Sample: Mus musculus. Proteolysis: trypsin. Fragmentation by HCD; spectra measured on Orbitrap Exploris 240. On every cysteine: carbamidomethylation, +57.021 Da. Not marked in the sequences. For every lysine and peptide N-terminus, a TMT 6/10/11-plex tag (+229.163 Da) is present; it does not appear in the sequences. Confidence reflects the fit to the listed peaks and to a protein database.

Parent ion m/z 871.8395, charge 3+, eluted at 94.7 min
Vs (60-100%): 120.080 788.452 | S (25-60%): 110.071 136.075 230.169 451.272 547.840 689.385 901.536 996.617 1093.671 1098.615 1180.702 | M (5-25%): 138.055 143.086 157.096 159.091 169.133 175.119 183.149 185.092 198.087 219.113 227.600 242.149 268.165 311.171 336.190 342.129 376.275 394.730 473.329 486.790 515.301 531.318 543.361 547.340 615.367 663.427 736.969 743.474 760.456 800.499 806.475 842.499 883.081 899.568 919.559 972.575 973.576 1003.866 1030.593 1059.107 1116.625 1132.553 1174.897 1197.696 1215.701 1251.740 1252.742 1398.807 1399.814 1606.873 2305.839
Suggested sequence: GMLTGVIAGSVFASPPVGSILAAIR (confident)
Modifications: only the fixed ones
Calculated mass: 2612.4927 Da
Precursor error: +1.5 ppm
Share of listed intensity explained: 63%
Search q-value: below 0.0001
Stretches of unproven order: G1-L3, T4-G5, G9-S10, S19-I20, L21-I24
Peak annotations: y1 = 175.119 | y5 = 543.361 | y7 = 743.474 | y8 = 800.499 | y9 = 899.568 | y10 = 996.617 | y11 = 1093.671 | y11^2 = 547.340 | y12 = 1180.702 | y13 = 1251.740 | y14 = 1398.807 | b3 = 531.318 | b5 = 689.385 | b6 = 788.452 | b7 = 901.536 | b8 = 972.575 | b10 = 1116.625 | b11 = 1215.701 | b10-18 = 1098.615 | b11-18 = 1197.696 | a6 = 760.456 | int GV = 157.096 | int SP = 185.092 | int FA = 219.113 | int IAG = 242.149 | immonium F = 120.080 | cleaved tag = 230.169 | y11^2 13C = 547.840 | y13 13C = 1252.742 | y14 13C = 1399.814